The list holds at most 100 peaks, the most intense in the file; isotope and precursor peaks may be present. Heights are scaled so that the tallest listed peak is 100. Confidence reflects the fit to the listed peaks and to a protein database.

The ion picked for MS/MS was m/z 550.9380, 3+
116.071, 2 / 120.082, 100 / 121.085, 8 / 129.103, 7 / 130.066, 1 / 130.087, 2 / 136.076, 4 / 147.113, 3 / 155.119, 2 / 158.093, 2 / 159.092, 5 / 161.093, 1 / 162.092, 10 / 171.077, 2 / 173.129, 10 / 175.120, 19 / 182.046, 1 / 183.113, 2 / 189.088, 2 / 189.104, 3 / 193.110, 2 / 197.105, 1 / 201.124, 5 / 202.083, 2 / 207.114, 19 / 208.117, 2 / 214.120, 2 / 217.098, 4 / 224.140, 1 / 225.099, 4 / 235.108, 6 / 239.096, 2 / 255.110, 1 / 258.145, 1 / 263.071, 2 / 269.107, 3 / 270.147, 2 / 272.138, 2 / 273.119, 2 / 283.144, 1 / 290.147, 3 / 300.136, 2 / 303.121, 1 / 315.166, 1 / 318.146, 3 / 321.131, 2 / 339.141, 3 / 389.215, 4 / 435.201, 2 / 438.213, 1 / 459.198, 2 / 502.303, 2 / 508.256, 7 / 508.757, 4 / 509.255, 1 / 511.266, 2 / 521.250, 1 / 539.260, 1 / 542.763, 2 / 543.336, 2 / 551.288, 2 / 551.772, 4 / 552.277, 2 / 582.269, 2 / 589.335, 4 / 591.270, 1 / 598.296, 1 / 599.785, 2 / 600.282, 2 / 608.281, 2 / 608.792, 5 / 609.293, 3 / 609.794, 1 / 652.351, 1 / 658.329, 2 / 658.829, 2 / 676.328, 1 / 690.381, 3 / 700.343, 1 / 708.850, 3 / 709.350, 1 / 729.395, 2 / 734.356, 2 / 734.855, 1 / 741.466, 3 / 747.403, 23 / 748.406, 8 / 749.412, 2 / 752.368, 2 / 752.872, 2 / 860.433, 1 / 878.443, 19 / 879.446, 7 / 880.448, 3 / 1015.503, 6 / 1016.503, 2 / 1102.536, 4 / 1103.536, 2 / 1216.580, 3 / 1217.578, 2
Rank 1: FSTVNSHMGTSLVDR
Posterior probability: 99%
Bond coverage: 14 of 14; Protein's organism: Kuenenia stuttgartiensis; Stretches of unproven order: none
Identified fragments: 175.120 (y1); 290.147 (y2); 389.215 (y3); 502.303 (y4); 589.335 (y5); 690.381 (y6); 747.403 (y7); 878.443 (y8); 1015.503 (y9); 508.256 (y9++); 1102.536 (y10); 1216.580 (y11); 608.792 (y11++); 658.329 (y12++); 708.850 (y13++); 752.368 (y14++); 235.108 (b2); 158.093 (y1-NH3); 272.138 (y2-H2O); 273.119 (y2-NH3); 729.395 (y7-H2O); 860.433 (y8-H2O); 542.763 (y10-H2O++); 599.785 (y11-H2O++); 600.282 (y11-NH3++); 700.343 (y13-NH3++); 217.098 (b2-H2O); 318.146 (b3-H2O); 207.114 (a2); 161.093 (int ST-CO); 171.077 (int ST-H2O); 173.129 (int TV-CO); 183.113 (int TV-H2O); 189.088 (int ST); 197.105 (int SH-CO); 201.124 (int TV); 202.083 (int NS); 214.120 (int VN); 225.099 (int SH); 269.107 (int HM); 315.166 (int TVN); 321.131 (int NSH-H2O); 339.141 (int NSH); 438.213 (int VNSH); 120.082 (imm(F)); 121.085 (imm(F) M+1); 208.117 (a2 M+1); 508.757 (y9++ M+1); 509.255 (y9++ M+2); 609.293 (y11++ M+1); 609.794 (y11++ M+2); 658.829 (y12++ M+1); 709.350 (y13++ M+1); 748.406 (y7 M+1); 749.412 (y7 M+2); 752.872 (y14++ M+1); 879.446 (y8 M+1); 880.448 (y8 M+2); 1016.503 (y9 M+1); 1103.536 (y10 M+1); 1217.578 (y11 M+1)

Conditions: The study covers Candidatus Kuenenia stuttgartensis and Candidatus Brocadia sapporoensis. Sample conditions: material: enrichment culture biomass. The protease used was trypsin. Instrument used: Q Exactive. Fragmentation used: HCD.